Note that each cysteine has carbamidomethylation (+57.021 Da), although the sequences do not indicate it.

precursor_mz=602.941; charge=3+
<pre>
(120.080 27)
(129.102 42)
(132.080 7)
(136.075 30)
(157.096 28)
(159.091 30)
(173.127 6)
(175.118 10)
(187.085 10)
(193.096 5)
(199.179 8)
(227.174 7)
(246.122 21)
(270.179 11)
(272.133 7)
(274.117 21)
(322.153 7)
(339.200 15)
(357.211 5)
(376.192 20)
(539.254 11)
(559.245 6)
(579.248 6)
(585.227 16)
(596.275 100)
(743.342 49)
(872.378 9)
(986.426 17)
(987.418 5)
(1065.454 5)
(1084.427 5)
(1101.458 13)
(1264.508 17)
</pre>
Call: (carb)-LISWYDNEFGYSNR
ID confidence: 0.99
PTMs: carbamylation on the N-terminus | Monoisotopic mass: 1805.8009 Da | Explained intensity: 86% | Cleavages seen: 12 of 13 | Protein match: Glyceraldehyde-3-phosphate dehydrogenase (GAPDH, P04406) | Residues: 310-323 | Organism: Homo sapiens | Observed mass: 1805.801 Da | Residues whose order the peaks leave open: S12-N13
Assignments: 596.275 [y(5)] | 743.342 [y(6)] | 129.102 [a(1)] | 159.091 [immonium W] | 136.075 [immonium Y] | 157.096 [b(1)] | 120.080 [immonium F] | 274.117 [internal-SW] | 246.122 [internal-SW-CO] | 376.192 [y(3)] | 986.426 [y(8)] | 1264.508 [y(10)] | 339.200 [b(3)-H2O] | 1101.458 [y(9)] | 270.179 [b(2)] | 539.254 [y(4)] | 175.118 [y(1)] | 872.378 [y(7)] | 272.133 [y(2)-NH3] | 579.248 [y(5)-NH3] | 1084.427 [y(9)-NH3] | 357.211 [b(3)]

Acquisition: Organism(s): Homo sapiens. Sample details: clinical group: histologically normal; time: fetal; material: testis; extract: basic reversed-phase peptide fractionation; method: basic reversed-phase fractionation, LTQ Orbitrap Elite; fraction: 24. Protein cleavage by trypsin. Ions fragmented via HCD.